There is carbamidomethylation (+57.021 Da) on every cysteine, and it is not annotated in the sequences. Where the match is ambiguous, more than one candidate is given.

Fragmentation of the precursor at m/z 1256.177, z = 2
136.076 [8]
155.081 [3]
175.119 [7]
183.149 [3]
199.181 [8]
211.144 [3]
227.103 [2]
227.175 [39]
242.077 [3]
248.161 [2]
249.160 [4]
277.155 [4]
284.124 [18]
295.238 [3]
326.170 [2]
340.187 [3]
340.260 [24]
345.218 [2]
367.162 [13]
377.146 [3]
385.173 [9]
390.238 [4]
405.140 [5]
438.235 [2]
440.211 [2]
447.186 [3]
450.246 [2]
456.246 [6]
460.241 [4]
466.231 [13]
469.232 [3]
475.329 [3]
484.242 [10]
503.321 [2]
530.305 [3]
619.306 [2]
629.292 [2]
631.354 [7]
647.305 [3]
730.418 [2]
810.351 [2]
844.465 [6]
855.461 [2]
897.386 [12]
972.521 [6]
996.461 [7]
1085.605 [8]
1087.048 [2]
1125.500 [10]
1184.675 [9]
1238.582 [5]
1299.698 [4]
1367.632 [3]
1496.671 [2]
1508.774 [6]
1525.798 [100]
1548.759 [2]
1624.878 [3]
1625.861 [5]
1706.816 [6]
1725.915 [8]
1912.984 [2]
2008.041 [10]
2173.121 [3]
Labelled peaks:
175.119	y1
530.305	y4
631.354	y5
730.418	y6
844.465	y7
972.521	y8
1085.605	y9
1184.675	y10
1299.698	y11
1525.798	y13
1624.878	y14
1725.915	y15
227.175	b2
340.260	b3
503.321	b4
1508.774	y13-NH3
199.181	a2
475.329	a4
155.081	internal-PG
227.103	internal-PE
249.160	internal-IY-CO
277.155	internal-IY
284.124	internal-PGE
326.170	internal-VPE
385.173	internal-PGET
390.238	internal-LIY
447.186	internal-YPGE
456.246	internal-DVLQ
484.242	internal-PGETV
136.076	immonium Y
Plausible peptides: {"LLIYPGETVPEDVLQNVTNQIR": "secure, 99%"}
Modifications: none
Molecular formula: C112H183N29O36
Cleavages seen: 15 of 21
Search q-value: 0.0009
Measured neutral mass: 2510.339 Da
Residues the ladder does not order: P5-E7, P10-E11, N19-I21

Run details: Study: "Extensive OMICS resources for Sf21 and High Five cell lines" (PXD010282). Species in the dataset: Spodoptera frugiperda and Trichoplusia ni. Protease for the digest: trypsin. Peaks come from MaxQuant's processed lists, in which most multiply charged fragments are given as 1+.